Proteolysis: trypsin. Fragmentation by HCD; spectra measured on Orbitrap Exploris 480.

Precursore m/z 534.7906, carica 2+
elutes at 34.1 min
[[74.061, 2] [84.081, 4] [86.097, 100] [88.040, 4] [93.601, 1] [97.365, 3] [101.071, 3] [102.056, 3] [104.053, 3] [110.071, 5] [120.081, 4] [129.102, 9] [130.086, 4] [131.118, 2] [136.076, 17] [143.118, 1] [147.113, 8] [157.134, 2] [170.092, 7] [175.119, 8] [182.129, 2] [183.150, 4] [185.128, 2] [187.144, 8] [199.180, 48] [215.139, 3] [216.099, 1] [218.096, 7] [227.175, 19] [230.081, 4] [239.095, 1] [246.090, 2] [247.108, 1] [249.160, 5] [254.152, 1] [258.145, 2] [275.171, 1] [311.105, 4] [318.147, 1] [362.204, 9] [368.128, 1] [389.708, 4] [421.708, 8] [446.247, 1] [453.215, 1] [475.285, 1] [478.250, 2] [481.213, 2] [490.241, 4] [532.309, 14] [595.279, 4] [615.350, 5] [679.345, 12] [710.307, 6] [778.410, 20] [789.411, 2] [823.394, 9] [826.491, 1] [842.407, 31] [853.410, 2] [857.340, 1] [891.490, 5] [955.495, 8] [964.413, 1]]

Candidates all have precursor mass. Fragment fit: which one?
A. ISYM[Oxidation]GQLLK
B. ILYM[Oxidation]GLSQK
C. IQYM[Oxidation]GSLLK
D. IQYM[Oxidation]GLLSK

Option B, ILYM[Oxidation]GLSQK. A count of matched b and y ions gives 3 for A, 11 for B, 3 for C and 3 for D.

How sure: 0.99
Assigned peaks: {"84.081": "K-NH3 immonium", "86.097": "L/I immonium", "101.071": "Q immonium", "104.053": "M immonium", "129.102": "y1-H2O", "130.086": "y1-NH3", "136.076": "Y immonium", "147.113": "y1", "199.180": "a2", "216.099": "int(SQ)", "227.175": "b2", "258.145": "y2-NH3", "275.171": "y2", "311.105": "int(YM[Oxidation])", "318.147": "int(M[Oxidation]GL)", "362.204": "y3", "368.128": "int(YM[Oxidation]G)", "389.708": "y7-CH4SO(2+)", "421.708": "y7(2+)", "446.247": "y8-CH4SO(2+)", "475.285": "y4", "478.250": "y8(2+)", "481.213": "int(LYM[Oxidation]G)", "532.309": "y5", "615.350": "y6-CH4SO", "679.345": "y6", "778.410": "y7-CH4SO", "842.407": "y7", "891.490": "y8-CH4SO", "955.495": "y8"}